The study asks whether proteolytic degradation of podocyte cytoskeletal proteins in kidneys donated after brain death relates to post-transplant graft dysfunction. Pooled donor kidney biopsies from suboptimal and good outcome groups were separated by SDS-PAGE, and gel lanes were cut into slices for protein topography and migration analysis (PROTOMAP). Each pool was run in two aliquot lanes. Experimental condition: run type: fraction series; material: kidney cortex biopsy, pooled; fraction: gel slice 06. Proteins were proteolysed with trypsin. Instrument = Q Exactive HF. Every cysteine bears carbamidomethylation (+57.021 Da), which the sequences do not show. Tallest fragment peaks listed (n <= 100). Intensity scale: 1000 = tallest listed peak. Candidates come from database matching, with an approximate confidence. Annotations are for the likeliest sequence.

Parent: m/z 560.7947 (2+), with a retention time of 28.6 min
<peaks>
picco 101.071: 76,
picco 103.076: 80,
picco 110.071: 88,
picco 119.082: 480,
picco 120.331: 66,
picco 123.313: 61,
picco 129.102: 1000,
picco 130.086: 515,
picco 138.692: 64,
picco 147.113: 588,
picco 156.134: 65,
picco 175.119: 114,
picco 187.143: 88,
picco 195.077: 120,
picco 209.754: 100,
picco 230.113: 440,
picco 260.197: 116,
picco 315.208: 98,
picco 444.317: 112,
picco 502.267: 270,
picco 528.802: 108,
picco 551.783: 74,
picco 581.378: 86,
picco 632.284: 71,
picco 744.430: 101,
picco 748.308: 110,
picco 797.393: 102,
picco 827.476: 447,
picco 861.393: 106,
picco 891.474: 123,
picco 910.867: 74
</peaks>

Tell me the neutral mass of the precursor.
1119.575 Da, calculated as (m/z − 1.00728) × 2.

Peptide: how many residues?
It contains 9 residues.

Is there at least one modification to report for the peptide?
Yes. To report: oxidation on M3.

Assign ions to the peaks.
{"imm Q": 101.071, "imm H": 110.071, "y_1-H2O": 129.102, "y_1-NH3": 130.086, "y_1": 147.113, "b_2": 230.113, "y_2": 260.197, "y_4": 444.317, "prec-H2O^2+": 551.783, "y_5": 581.378, "b_6": 748.308, "b_7-CH4SO": 797.393, "y_7-CH4SO": 827.476, "b_7": 861.393, "y_7": 891.474}

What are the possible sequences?
TQM[Oxidation]YHALLK [high, 99%]

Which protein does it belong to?
Aldehyde oxidase (AOX1, Q06278), residues 331 to 339.

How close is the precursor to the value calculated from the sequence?
A theoretical m/z of 560.7946 puts the error at +0.2 ppm.

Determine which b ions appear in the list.
b2, b6 and b7.

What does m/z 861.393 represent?
Peak m/z 861.393 -> b_7: the first 7 residues (TQMYHAL), charge 1+.